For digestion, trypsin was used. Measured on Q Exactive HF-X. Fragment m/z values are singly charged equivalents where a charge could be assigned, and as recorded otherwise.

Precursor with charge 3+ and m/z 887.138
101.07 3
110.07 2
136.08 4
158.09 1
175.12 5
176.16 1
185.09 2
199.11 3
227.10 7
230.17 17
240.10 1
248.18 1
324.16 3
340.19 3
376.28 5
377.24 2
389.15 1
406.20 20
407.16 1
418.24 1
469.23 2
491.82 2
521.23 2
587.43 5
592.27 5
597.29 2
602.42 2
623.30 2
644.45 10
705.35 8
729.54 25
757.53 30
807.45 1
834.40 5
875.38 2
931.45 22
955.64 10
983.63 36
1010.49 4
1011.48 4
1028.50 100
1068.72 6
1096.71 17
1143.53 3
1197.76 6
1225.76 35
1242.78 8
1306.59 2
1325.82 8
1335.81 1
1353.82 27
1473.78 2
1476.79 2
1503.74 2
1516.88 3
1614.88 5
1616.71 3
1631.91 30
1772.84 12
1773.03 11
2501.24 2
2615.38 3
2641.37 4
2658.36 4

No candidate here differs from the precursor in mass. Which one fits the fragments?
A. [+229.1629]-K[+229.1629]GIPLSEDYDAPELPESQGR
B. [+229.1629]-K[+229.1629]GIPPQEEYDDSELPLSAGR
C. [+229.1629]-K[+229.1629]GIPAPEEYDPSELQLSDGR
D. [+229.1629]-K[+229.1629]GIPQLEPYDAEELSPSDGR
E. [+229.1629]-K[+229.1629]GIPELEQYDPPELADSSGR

Answer: E

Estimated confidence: very strong
Peaks accounted for:
| m/z | ion |
|---|---|
| 1028.50 | y10 |
| 983.63 | b5 |
| 1225.76 | b7 |
| 1631.91 | b10 |
| 757.53 | b3 |
| 1353.82 | b8 |
| 729.54 | a3 |
| 931.45 | y9 |
| 406.20 | y4 |
| 230.17 | cleaved tag |
| 1096.71 | b6 |
| 644.45 | b2 |
| 955.64 | a5 |
| 705.35 | y7 |
| 1325.82 | a8 |
| 227.10 | internal-PE |
| 1068.72 | a6 |
| 1197.76 | a7 |
| 834.40 | y8 |
| 592.27 | y6 |
| 587.43 | b1 |
| 175.12 | y1 |
| 1614.88 | b10-17 |
| 1011.48 | y10-17 |
| 136.08 | Imm-Y |
| 1010.49 | y10-18 |
| 199.11 | internal-PE-28 |
| 1516.88 | b9 |
| 1143.53 | y11 |
| 340.19 | internal-IPE |
| 101.07 | Imm-Q |
| 324.16 | internal-PPE |
| 521.23 | y5 |
| 623.30 | internal-PPELAD |
| 469.23 | internal-PELE |
| 1306.59 | y12 |
| 597.29 | internal-PELEQ |
| 158.09 | y1-17 |
| 807.45 | b10-18^2+ |
| 1335.81 | b8-18 |
| 407.16 | internal-QYD |